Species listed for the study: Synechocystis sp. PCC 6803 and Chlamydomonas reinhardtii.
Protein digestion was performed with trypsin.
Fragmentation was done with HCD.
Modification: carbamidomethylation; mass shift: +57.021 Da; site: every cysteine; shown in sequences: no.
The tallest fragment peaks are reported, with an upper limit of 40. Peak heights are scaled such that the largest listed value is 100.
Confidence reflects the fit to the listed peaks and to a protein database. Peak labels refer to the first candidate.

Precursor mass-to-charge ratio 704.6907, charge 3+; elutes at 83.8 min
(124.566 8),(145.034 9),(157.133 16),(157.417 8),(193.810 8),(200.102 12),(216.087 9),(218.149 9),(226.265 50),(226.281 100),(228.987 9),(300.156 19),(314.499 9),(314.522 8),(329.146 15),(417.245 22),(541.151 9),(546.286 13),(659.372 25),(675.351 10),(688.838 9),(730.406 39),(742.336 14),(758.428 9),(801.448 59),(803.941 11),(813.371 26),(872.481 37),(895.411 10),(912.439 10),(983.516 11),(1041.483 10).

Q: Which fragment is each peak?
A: 218.149 = y2 +AK; 417.245 = y4 +AQ; 546.286 = y5 +E; 659.372 = y6 +L; 730.406 = y7 +A; 801.448 = y8 +A; 872.481 = y9 +A; 300.156 = b3 +ALD; 742.336 = b7; 813.371 = b8 +A; 912.439 = b9 +V; 1041.483 = b10 +E; 983.516 = y10-NH3; 895.411 = b9-NH3; 157.133 = a2; 200.102 = int QA; 329.146 = int EAQ

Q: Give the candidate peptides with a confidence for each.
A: {"ALDEQGQAVEAQAAALEAQAK": 0.99}

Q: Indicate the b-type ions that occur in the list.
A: b3, b7, b8, b9 and b10.

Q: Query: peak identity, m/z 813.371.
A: The peak at m/z 813.371 is the ion b8, which here means the first 8 residues (ALDEQGQA), charge 1+.

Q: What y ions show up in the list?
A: y2, y4, y5, y6, y7, y8 and y9.

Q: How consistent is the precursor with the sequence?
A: With a calculated m/z of 704.6904, the error comes to +0.4 ppm.